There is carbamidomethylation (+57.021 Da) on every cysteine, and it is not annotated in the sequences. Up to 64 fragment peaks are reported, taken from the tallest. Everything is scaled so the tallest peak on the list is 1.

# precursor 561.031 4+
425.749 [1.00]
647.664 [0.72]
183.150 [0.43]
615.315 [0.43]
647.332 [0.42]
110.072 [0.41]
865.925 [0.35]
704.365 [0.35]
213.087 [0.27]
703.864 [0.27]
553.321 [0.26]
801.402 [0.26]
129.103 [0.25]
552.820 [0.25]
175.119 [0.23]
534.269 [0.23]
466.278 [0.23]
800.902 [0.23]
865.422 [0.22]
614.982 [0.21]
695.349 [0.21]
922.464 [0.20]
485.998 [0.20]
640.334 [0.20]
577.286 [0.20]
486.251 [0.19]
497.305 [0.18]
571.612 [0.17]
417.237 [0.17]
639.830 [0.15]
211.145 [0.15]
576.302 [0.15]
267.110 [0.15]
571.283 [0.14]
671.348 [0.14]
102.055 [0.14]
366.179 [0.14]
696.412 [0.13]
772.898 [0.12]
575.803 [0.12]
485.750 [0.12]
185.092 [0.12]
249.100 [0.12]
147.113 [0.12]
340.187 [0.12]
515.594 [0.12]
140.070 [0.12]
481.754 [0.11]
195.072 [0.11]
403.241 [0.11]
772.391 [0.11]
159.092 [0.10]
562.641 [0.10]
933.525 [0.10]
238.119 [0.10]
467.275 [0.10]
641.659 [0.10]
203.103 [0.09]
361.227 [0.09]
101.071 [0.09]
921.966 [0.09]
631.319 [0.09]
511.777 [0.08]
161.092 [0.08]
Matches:
1. ETAPLEGHQQQGDERVPPPR: 0.99
Modified residues: none
Chemical formula: C94H149N31O33
Matched intensity: 72%
Bond coverage: 13 of 19
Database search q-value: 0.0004
Source protein: Y-box-binding protein 2 (YBX2, Q9Y2T7)
Location: 257-276
Measured neutral mass: 2240.095 Da
Ion assignments:
  175.119 y1
  466.278 y4
  361.227 y6(2+)
  425.749 y7(2+)
  511.777 y9(2+)
  575.803 y10(2+)
  639.830 y11(2+)
  703.864 y12(2+)
  772.391 y13(2+)
  800.902 y14(2+)
  534.269 y14(3+)
  865.422 y15(2+)
  577.286 y15(3+)
  921.966 y16(2+)
  614.982 y16(3+)
  647.332 y17(3+)
  485.750 y17(4+)
  417.237 y7-NH3(2+)
  631.319 y11-NH3(2+)
  695.349 y12-NH3(2+)
  213.087 b2-H2O
  102.055 a1
  203.103 a2
  183.150 internal PL-CO
  211.145 internal PL
  340.187 internal PLE
  101.071 Q immonium
  110.072 H immonium
  485.998 y17(4+)+i
  486.251 y17(4+)+2i
  576.302 y10(2+)+i
  615.315 y16(3+)+i
  640.334 y11(2+)+i
  647.664 y17(3+)+i
  704.365 y12(2+)+i
  772.898 y13(2+)+i
  801.402 y14(2+)+i
  865.925 y15(2+)+i

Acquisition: Sample source (organism): Homo sapiens. Conditions of this sample: material: sperm; extract: acid-extracted protamines, gel bands of protamine 1 and 2. The sample was digested using trypsin. Spectra from Orbitrap Fusion Lumos.